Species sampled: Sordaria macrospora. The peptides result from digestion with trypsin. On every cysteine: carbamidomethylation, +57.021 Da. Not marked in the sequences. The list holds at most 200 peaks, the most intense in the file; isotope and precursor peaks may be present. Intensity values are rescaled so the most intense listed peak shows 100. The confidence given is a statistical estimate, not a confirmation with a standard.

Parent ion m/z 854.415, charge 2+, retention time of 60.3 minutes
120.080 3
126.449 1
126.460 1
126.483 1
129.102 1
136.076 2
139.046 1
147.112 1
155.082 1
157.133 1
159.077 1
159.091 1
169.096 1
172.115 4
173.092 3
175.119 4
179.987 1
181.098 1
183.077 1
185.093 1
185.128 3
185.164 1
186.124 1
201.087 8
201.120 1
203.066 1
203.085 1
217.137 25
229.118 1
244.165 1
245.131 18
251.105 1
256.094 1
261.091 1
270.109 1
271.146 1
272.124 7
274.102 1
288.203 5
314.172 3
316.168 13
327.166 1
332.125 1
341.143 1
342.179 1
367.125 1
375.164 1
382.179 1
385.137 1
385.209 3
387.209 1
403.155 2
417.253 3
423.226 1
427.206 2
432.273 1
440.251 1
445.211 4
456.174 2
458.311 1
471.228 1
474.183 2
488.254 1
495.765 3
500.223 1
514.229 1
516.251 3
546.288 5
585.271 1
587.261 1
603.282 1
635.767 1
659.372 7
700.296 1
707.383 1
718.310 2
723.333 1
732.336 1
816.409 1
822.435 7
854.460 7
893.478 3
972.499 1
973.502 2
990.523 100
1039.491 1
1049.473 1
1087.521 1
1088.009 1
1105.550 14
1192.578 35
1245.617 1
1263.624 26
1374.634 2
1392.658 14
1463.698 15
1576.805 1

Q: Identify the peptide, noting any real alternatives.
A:
1. MLAEASDPAYLEEIR 99%

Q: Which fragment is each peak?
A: 136.08 [Imm-Y], 157.13 [internal LA-28], 159.08 [internal AS], 169.10 [internal PA], 173.09 [internal AE-28], 175.12 [y1], 183.08 [internal AE-18], 185.13 [internal LA], 201.09 [internal AE], 203.07 [internal SD], 217.14 [a2], 245.13 [b2], 256.09 [internal ASD-18], 272.12 [internal AEA], 274.10 [internal ASD], 288.20 [y2], 314.17 [internal LAE], 316.17 [b3], 385.21 [internal LAEA], 445.21 [b4], 488.25 [a5], 495.77 [y8(2+)], 516.25 [b5], 546.29 [y4], 585.27 [b6-18], 603.28 [b6], 659.37 [y5], 700.30 [b7-18], 718.31 [b7], 822.44 [y6], 893.48 [y7], 973.50 [y8-17], 990.52 [y8], 1105.55 [y9], 1192.58 [y10], 1245.62 [y11-18], 1263.62 [y11], 1392.66 [y12], 1463.70 [y13]

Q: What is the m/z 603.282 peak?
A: m/z 603.282 = b6; the first 6 residues (MLAEAS), charge 1+.